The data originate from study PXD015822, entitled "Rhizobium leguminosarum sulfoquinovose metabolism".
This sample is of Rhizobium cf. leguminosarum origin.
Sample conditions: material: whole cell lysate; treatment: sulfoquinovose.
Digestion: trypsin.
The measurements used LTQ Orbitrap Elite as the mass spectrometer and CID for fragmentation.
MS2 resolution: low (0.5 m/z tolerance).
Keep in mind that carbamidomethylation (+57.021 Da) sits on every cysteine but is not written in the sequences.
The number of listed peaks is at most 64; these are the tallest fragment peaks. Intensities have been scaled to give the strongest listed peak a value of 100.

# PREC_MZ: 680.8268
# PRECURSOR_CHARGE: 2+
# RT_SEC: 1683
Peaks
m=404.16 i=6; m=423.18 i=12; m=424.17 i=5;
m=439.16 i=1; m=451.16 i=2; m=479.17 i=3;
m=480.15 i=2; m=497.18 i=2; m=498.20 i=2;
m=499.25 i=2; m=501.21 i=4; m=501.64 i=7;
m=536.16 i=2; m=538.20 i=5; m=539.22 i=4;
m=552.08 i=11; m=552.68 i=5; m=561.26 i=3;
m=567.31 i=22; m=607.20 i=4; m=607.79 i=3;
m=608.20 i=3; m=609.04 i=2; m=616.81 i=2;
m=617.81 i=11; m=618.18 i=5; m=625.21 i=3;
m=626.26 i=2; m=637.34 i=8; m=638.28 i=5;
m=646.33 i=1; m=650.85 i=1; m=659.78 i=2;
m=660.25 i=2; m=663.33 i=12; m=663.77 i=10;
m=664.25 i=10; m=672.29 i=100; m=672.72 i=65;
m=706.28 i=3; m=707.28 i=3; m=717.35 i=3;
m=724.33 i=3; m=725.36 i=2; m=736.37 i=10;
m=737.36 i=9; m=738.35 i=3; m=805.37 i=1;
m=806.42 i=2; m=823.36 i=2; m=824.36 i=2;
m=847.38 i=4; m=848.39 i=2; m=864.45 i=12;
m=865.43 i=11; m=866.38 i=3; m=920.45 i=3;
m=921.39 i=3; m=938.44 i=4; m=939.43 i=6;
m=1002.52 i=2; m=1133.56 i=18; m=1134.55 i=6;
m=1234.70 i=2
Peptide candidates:
1) EETHQVVDTFR, confident, 99%
Modified residues: none
Formula: C58H89N17O21
Theoretical neutral mass: 1359.6419 Da
Error: -2.1 ppm
Intensity explained: 57%
Cleavages seen: 7 of 10
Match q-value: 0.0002
What each peak is: 423.18 y3 | 479.17 b4-H2O | 497.18 b4 | 501.21 y8 2+ | 538.20 y4 | 552.08 y9 2+ | 607.20 b5-H2O | 625.21 b5 | 637.34 y5 | 672.29 prec-H2O 2+ | 672.72 prec-NH3 2+ | 706.28 b6-H2O | 724.33 b6 | 725.36 b6 isotope | 736.37 y6 | 805.37 b7-H2O | 823.36 b7 | 847.38 y7-NH3 | 848.39 y7-NH3 isotope | 864.45 y7 | 920.45 b8-H2O | 921.39 b8-NH3 | 938.44 b8